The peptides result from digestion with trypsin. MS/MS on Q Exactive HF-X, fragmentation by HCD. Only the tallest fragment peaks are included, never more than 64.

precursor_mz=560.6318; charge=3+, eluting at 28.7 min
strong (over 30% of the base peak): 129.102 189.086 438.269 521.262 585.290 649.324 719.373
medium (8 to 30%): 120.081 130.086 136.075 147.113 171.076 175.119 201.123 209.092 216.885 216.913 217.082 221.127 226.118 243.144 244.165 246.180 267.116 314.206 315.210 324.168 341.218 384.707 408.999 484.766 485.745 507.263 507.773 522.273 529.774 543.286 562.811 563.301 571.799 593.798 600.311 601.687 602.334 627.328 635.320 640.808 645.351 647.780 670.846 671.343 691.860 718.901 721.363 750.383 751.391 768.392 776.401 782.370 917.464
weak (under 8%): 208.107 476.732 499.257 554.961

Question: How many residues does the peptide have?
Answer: It contains 16 residues.

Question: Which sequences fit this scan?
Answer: KNPSEGVSLPAGDRPR
Confidence: 99%

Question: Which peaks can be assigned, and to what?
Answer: 175.119 y1, 384.707 y7^2, 484.766 y9^2, 562.811 y11^2, 627.328 y12^2, 670.846 y13^2, 719.373 y14^2, 776.401 y15^2, 243.144 b2, 751.391 y7-NH3, 226.118 b2-NH3, 782.370 b8-NH3, 554.961 precursor-NH3^3, 671.343 y13^2 M+1

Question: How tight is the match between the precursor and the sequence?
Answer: The deviation from the calculated m/z of 560.6323 is -0.9 ppm.